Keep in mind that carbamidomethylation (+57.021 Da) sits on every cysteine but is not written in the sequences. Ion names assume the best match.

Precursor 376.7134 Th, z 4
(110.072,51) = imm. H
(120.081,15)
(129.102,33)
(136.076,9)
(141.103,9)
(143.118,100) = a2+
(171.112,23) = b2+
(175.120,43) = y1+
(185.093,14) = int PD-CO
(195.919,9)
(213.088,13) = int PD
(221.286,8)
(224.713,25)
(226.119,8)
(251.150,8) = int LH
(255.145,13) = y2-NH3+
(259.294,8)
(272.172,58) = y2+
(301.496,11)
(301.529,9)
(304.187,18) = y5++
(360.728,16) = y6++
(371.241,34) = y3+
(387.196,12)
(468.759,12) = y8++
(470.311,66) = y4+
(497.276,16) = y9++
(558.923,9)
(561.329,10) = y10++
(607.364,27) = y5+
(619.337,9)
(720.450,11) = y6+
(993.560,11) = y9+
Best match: AVPDKGSELHVVPR (0.99)
Modifications: none
Mass error: +2.6 ppm
Bonds covered: 10 of 13
Order taken from the database: A1-V2, P3-D4, S7-E8

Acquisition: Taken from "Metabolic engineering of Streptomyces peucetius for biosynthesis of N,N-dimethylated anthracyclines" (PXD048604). Sample species: Streptomyces peucetius subsp. caesius. The proteins were cleaved with trypsin. These are HCD spectra acquired on Q Exactive HF.